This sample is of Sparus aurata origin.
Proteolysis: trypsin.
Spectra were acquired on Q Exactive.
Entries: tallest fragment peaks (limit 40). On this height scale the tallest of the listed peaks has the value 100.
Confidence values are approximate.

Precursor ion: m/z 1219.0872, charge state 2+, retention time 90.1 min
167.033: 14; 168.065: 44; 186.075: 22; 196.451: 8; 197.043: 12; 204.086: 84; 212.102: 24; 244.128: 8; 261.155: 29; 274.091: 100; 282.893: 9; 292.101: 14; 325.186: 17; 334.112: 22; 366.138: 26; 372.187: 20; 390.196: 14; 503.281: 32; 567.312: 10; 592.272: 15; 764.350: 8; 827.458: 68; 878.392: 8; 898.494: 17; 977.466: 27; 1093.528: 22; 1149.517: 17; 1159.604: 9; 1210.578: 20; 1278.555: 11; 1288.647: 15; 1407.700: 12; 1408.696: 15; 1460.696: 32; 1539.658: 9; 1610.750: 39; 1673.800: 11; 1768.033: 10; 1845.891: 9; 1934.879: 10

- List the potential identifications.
  KYGQDATNVGDEGGFAPNILENK
Assignment confidence: 99%

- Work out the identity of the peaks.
  y2 = 261.155 | y3 = 390.196 | y4 = 503.281 | y7 = 827.458 | y8 = 898.494 | y11 = 1159.604 | y12 = 1288.647 | y14 = 1460.696 | y16 = 1673.800 | y18 = 1845.891 | b5 = 592.272 | b7 = 764.350 | b8 = 878.392 | b9 = 977.466 | b11 = 1149.517 | b12 = 1278.555 | b15 = 1539.658 | b19 = 1934.879 | y2-NH3 = 244.128 | y3-H2O = 372.187 | internal-PN = 212.102 | internal-PNI = 325.186 | internal-PNILE = 567.312

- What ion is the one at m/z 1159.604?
  Identity of m/z 1159.604: y11 - the last 11 residues (GGFAPNILENK), charge 1+.